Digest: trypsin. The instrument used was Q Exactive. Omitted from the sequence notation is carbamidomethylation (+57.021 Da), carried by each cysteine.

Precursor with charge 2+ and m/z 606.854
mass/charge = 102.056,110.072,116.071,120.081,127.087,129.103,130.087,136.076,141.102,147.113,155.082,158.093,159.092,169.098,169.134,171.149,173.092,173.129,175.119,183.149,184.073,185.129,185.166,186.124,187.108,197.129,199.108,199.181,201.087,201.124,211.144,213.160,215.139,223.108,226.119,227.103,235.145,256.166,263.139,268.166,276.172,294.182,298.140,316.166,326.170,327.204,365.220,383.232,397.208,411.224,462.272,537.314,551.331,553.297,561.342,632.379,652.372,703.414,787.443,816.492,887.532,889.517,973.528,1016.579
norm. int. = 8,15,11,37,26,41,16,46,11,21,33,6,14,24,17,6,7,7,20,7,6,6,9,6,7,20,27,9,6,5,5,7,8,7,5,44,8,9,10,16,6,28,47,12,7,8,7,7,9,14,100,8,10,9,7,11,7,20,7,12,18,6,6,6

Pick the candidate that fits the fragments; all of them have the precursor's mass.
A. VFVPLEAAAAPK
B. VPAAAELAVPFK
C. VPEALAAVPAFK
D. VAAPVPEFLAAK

Answer: C, VPEALAAVPAFK. For the b and y ions, the match counts are 1 for A, 7 for B, 14 for C and 1 for D.

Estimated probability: 99%
Peak identities: 102.056 E immonium | 120.081 F immonium | 129.103 y1-H2O | 130.087 y1-NH3 | 147.113 y1 | 169.134 a2 | 197.129 b2 | 256.166 internal ALA | 268.166 internal AVP | 276.172 y2-H2O | 294.182 y2 | 298.140 internal PEA | 316.166 internal PAF | 326.170 b3 | 327.204 internal ALAA | 365.220 y3 | 397.208 b4 | 411.224 internal PEAL | 462.272 y4 | 553.297 internal PEALAA | 561.342 y5 | 632.379 y6 | 652.372 b7 | 703.414 y7 | 816.492 y8 | 887.532 y9 | 1016.579 y10